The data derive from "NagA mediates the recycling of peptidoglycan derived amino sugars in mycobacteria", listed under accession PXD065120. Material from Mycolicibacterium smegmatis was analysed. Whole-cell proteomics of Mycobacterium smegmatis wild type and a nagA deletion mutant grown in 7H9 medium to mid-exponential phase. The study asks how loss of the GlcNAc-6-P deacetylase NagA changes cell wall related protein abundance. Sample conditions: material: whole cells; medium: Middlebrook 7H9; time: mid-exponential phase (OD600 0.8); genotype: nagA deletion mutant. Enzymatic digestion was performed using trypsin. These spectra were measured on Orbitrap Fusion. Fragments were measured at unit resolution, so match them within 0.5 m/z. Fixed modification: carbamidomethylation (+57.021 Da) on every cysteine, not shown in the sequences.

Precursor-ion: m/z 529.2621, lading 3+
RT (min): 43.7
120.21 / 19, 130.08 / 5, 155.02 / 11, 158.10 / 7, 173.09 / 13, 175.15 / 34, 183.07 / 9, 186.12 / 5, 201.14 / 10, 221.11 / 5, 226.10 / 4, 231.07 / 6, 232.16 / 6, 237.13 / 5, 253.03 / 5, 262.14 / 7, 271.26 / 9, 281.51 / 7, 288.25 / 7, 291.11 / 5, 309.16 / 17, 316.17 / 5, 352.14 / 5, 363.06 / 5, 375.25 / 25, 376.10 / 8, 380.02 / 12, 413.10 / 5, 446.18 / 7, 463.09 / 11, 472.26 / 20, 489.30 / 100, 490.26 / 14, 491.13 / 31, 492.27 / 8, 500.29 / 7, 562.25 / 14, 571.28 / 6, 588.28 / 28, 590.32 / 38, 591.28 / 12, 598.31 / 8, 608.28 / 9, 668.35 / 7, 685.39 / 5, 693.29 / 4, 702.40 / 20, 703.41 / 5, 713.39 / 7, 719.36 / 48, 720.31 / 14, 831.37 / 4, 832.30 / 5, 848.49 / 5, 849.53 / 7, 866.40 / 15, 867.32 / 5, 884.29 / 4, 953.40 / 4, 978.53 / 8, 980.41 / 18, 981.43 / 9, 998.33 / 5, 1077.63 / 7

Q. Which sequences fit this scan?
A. EAGNHVEFNVNSLR (99%)

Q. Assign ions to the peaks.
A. imm. F 120.21, y1-NH3 158.10, a2 173.09, y1 175.15, b2-H2O 183.07, b2 201.14, y2-NH3 271.26, y2 288.25, y3 375.25, y3 iso1 376.10, y4-NH3 472.26, y4 489.30, y4 iso1 490.26, y5 588.28, b6-H2O 590.32, b6 608.28, y6-NH3 685.39, y12 2+ 693.29, y6 702.40, y6 iso1 703.41, b7-H2O 719.36, b7-H2O iso1 720.31, y7 849.53, b8-H2O 866.40, b8-H2O iso1 867.32, b8 884.29, y8 978.53, b9-H2O 980.41, b9-H2O iso1 981.43, b9 998.33, y9 1077.63

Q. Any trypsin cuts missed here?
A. Missed sites: 0.

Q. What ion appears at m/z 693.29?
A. The peak at m/z 693.29 belongs to y12 2+, i.e. the last 12 residues (GNHVEFNVNSLR), charge 2+.

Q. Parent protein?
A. Triosephosphate isomerase (tpiA, A0QWW4), residues 140 to 153.